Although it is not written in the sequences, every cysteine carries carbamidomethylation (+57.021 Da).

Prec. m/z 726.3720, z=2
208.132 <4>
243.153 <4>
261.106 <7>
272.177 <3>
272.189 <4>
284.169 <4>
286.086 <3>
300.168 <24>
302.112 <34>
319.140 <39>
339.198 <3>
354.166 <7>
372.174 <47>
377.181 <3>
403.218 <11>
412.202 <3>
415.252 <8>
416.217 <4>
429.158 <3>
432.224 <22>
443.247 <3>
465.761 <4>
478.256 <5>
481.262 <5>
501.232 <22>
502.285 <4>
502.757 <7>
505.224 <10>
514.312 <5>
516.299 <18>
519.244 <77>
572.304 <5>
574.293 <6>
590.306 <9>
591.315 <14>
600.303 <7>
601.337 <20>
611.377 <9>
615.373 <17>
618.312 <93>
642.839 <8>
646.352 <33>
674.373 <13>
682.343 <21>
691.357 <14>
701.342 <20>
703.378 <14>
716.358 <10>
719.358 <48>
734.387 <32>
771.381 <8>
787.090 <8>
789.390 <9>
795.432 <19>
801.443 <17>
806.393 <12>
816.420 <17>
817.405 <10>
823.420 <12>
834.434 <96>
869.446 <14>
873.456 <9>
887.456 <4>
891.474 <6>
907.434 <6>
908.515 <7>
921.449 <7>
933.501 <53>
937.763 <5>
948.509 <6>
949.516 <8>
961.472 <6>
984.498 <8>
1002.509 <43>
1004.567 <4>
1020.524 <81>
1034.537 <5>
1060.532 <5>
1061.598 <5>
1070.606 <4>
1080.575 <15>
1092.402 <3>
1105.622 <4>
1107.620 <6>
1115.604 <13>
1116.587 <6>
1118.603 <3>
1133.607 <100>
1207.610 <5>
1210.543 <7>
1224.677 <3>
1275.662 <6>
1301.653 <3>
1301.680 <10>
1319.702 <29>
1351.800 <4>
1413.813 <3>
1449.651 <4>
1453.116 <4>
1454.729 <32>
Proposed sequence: EELFVTSK(hib)LWN
Confidence: fairly high, 90%
Runners-up: none close
PTMs: hydroxyisobutyrylation on K8
Chemical formula: C68H102N14O21
Calculated monoisotopic mass: 1450.7344 Da
Mass error: -3.4 ppm
Matched intensity: 67%
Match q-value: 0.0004
Measured neutral mass: 1450.729 Da
Specificity: one end was not made by the enzyme
Annotation:
internal LW-CO	272.177
internal LW	300.168
y2-NH3	302.112
y2	319.140
b3-H2O	354.166
b3	372.174
internal TSK(hib)	403.218
internal SK(hib)L	415.252
y3	432.224
b4-H2O	501.232
internal VTSK(hib)	502.285
internal TSK(hib)L	516.299
b4	519.244
b5-H2O	600.303
internal SK(hib)LW	601.337
b5	618.312
y4	646.352
b6-H2O	701.342
y5-NH3	716.358
b6	719.358
b7	806.393
y6-H2O	816.420
y6-NH3	817.405
y6	834.434
y7	933.501
b8-H2O	1002.509
b8	1020.524
y8	1080.575
b9-H2O	1115.604
b9-NH3	1116.587
b9	1133.607
b10-H2O	1301.680
b10	1319.702

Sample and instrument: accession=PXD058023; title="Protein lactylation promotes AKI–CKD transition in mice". The sample under study is from Mus musculus. Experimental condition: material: kidney. The peptides result from digestion with trypsin. Spectra were acquired on timsTOF Pro. Fragment peaks have been charge-reduced to 1+ wherever their charge could be determined.